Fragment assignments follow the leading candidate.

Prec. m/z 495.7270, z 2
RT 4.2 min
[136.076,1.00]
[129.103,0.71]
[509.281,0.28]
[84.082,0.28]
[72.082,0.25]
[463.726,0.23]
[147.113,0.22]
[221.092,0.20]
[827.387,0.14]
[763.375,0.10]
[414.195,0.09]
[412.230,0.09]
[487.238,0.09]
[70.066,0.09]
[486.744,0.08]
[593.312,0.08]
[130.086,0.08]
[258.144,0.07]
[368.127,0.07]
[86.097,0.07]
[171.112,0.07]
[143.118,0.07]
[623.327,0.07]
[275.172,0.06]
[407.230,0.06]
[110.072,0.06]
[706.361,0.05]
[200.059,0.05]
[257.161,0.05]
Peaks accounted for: imm(P) (70.07) | imm(K-NH3) (84.08) | imm(H) (110.07) | y1-H2O+ (129.10) | y1-NH3+ (130.09) | imm(Y) (136.08) | y1+ (147.11) | b2+ (221.09) | y2-H2O+ (257.16) | y2-NH3+ (258.14) | y2+ (275.17) | b3+ (368.13) | y3+ (412.23) | y7++ (414.20) | parent-CH4SO++ (463.73) | y4+ (509.28) | y5+ (623.33) | y6-CH4SO+ (706.36) | y7+ (827.39)
Putative peptide: YGM(+15.99)NPHQK
Probability: 0.99
PTMs: oxidation on M3; Formula: C42H63N13O13S; Mass error: +0.6 ppm; Share of listed intensity explained: 81%; Bond coverage: 7 of 7; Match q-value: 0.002; Protein: Bifunctional purine biosynthesis protein ATIC (100116524, A0A7M7IVY6); Residues: 209-216; Species: Nasonia vitripennis; Precursor neutral mass: 989.439 Da

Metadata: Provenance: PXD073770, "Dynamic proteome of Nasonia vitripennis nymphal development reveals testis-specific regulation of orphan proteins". Material from Nasonia vitripennis was analysed. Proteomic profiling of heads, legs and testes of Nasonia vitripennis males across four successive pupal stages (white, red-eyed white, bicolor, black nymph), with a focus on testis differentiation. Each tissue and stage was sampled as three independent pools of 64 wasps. Enzyme: trypsin. These spectra were measured on Q Exactive HF.